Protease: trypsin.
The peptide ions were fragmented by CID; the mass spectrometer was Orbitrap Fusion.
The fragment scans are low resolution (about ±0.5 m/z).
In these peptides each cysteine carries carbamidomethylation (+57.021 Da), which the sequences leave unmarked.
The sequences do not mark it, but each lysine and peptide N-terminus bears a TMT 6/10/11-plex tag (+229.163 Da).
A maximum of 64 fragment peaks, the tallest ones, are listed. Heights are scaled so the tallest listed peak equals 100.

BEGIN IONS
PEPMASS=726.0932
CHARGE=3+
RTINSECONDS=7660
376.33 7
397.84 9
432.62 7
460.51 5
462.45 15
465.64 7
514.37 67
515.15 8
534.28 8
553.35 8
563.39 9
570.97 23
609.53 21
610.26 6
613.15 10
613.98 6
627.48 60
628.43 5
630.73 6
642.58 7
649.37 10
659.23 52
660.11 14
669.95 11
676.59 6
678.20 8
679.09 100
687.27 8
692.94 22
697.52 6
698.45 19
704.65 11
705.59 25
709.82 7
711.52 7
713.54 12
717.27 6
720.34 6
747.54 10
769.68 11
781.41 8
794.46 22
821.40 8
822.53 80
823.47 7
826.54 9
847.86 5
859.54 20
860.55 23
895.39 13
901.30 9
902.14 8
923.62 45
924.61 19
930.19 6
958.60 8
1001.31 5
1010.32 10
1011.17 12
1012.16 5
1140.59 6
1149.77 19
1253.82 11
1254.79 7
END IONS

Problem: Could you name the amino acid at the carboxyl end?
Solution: Residue: arginine (R).

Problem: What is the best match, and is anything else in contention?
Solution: SPRPTGSDLLPGAPILSLR
Confidence: firm, 99%

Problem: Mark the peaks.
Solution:
* 462.45 = y9^2
* 514.37 = b8^2
* 553.35 = b3-17
* 570.97 = b9^2
* 627.48 = b10^2
* 649.37 = b4-18
* 676.59 = y13^2
* 698.45 = y6
* 704.65 = b12^2
* 769.68 = y7
* 826.54 = y8
* 923.62 = y9
* 924.61 = y9 M+1
* 1140.59 = b9
* 1149.77 = y11
* 1253.82 = b10
* 1254.79 = b10 M+1

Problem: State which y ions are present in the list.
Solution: y6, y7, y8, y9, y11 and y13.